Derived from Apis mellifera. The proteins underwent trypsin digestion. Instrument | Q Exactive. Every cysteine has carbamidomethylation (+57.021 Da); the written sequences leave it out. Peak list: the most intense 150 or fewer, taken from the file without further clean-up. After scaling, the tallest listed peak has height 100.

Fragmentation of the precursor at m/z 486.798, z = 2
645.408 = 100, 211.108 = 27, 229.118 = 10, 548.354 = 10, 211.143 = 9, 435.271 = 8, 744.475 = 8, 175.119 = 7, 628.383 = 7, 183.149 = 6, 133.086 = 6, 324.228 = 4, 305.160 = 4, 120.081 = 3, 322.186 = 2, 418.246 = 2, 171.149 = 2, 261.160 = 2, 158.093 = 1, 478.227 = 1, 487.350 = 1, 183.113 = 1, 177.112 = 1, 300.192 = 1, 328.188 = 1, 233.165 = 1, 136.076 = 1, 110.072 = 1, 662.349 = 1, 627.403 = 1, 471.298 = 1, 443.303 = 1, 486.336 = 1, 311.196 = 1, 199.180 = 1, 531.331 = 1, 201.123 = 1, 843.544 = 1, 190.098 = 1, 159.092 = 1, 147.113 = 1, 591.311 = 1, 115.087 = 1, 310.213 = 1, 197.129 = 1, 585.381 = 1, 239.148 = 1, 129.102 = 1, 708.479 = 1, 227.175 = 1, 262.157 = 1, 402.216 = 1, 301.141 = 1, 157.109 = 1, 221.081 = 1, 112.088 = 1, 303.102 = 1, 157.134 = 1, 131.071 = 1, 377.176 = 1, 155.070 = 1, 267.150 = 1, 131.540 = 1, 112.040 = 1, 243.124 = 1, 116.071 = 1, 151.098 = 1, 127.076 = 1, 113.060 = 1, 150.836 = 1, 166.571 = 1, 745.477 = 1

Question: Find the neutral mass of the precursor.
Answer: Multiplying (m/z − 1.00728) by 2 gives a neutral mass of 971.581 Da.

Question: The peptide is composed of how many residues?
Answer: Peptide length = 8 residues.

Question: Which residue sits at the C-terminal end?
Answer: It is arginine (R).

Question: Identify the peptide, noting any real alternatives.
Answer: {"(ac)-SVVPLIFR": 0.99}

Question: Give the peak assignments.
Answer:
  175.12 y1
  322.19 y2
  435.27 y3
  548.35 y4
  645.41 y5
  744.48 y6
  843.54 y7
  229.12 b2
  328.19 b3
  157.11 y1-H2O
  158.09 y1-NH3
  305.16 y2-NH3
  418.25 y3-NH3
  531.33 y4-NH3
  628.38 y5-NH3
  211.11 b2-H2O
  201.12 a2
  300.19 a3
  183.15 internal-PL-CO
  197.13 internal-VP
  199.18 internal-LI-CO
  211.14 internal-PL
  227.18 internal-LI
  233.17 internal-IF-CO
  261.16 internal-IF
  310.21 internal-VPL
  324.23 internal-PLI
  471.30 internal-PLIF
  112.09 immonium R-NH3
  120.08 immonium F
  745.48 y6 M+1

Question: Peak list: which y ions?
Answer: y1, y2, y3, y4, y5, y6 and y7.